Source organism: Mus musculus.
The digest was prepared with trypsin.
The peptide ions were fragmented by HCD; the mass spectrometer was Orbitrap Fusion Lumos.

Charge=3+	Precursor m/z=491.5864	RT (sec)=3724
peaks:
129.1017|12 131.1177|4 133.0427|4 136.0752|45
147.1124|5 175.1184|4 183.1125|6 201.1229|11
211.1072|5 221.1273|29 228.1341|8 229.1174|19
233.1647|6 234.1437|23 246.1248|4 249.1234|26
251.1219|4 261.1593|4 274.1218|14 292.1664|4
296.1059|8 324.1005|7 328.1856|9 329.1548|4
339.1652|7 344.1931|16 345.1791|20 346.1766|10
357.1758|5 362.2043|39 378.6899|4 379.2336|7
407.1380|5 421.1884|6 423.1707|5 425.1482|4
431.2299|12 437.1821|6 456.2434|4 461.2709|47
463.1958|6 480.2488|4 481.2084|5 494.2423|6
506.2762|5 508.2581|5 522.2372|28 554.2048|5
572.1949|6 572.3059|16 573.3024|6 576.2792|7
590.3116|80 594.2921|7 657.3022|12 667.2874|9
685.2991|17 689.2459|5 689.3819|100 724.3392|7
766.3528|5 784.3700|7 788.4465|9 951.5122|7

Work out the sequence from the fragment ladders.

Charge 3+ and m/z 491.5864 put the neutral mass of the precursor at 1471.737 Da.

Beginning at water plus a proton (19.018), read the y ions from the C-terminus:
y1 147.1124: +128.0946 = K
y2 234.1437: +87.0313 = S
y4 461.2709: +227.1272 = tentatively A + R, or L/I + N, or Q + V, order unknown
y5 590.3116: +129.0407 = E
y6 689.3819: +99.0703 = V
y7 788.4465: +99.0646 = V
y8 951.5122: +163.0657 = Y
Remainder from the last y ion to MH+: 521.23 = unidentified residues

b ions read from the N-terminal end; the starting point is a proton (1.007):
b2 249.1234: +248.1161 = tentatively F + T, order unknown
b3 362.2043: +113.0809 = L/I
b4 522.2372: +160.0329 = C(+57.02)
b5 685.2991: +163.0619 = Y
b6 784.3700: +99.0709 = V

The steps fix (248.1161 Da)LC[Carbamidomethyl]YVVE(227.1272 Da)SK, where a mass stands for residues that they leave open. Leu and Ile weigh the same, so both are written L.

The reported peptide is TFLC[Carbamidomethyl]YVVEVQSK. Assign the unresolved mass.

Gap 248.1161 -> TF (248.116)
Gap 227.1272 -> VQ (227.127)
Whole peptide: calculated 1471.738 Da, measured 1471.737.

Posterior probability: 0.99
Labelled peaks: 689.3819 y6, 590.3116 y5, 461.2709 y4, 136.0752 immonium Y, 362.2043 b3, 221.1273 a2, 522.2372 b4, 249.1234 b2, 234.1437 y2, 345.1791 y3-NH3, 229.1174 int VE, 685.2991 b5, 344.1931 b3-H2O, 572.3059 y5-H2O, 274.1218 int LC[Carbamidomethyl], 129.1017 y1-H2O, 657.3022 a5, 201.1229 int VE-CO, 667.2874 b5-H2O, 328.1856 int VVE, 788.4465 y7, 296.1059 int C[Carbamidomethyl]Y-CO, 228.1341 int VQ, 784.3700 b6, 324.1005 int C[Carbamidomethyl]Y, 951.5122 y8, 339.1652 int EVQ-H2O, 421.1884 int FLC[Carbamidomethyl], 437.1821 int LC[Carbamidomethyl]Y, 494.2423 a4, 233.1647 int FL-CO, 147.1124 y1, 357.1758 int EVQ, 423.1707 int C[Carbamidomethyl]YV, 766.3528 b6-H2O, 211.1072 int VE-H2O, 456.2434 int VEVQ, 133.0427 immonium C(cam), 246.1248 int LC[Carbamidomethyl]-CO, 261.1593 int FL